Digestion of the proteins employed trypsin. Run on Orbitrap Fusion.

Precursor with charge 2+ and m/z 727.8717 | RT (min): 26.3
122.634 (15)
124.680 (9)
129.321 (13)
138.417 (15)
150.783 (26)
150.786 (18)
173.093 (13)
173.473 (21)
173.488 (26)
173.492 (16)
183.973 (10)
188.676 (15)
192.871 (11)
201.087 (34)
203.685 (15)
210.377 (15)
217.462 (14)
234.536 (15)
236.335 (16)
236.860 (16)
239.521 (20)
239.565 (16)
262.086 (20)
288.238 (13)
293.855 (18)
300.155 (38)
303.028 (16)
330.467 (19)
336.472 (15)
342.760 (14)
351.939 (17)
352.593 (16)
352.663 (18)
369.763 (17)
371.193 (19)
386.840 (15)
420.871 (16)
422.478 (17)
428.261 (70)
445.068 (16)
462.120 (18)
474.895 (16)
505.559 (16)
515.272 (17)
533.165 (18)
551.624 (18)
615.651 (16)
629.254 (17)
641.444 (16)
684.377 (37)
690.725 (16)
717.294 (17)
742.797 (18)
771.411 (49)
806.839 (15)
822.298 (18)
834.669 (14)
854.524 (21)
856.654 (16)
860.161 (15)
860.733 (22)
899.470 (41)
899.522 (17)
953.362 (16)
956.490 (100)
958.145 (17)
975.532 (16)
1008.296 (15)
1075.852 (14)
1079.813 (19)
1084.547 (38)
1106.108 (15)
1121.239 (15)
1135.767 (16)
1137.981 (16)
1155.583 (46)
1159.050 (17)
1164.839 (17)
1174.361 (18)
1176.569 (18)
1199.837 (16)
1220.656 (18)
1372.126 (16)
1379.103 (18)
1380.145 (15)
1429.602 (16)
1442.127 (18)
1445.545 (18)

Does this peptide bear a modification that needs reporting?
Nope.

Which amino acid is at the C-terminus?
Arginine (R).

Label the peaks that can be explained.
{"173.093": "a2", "201.087": "b2", "300.155": "b3", "371.193": "b4", "428.261": "y4", "684.377": "y7", "771.411": "y8", "899.470": "y9", "956.490": "y10", "1084.547": "y11", "1155.583": "y12"}

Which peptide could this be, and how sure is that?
{"AEVAQGQSGAQPGVR": "very strong"}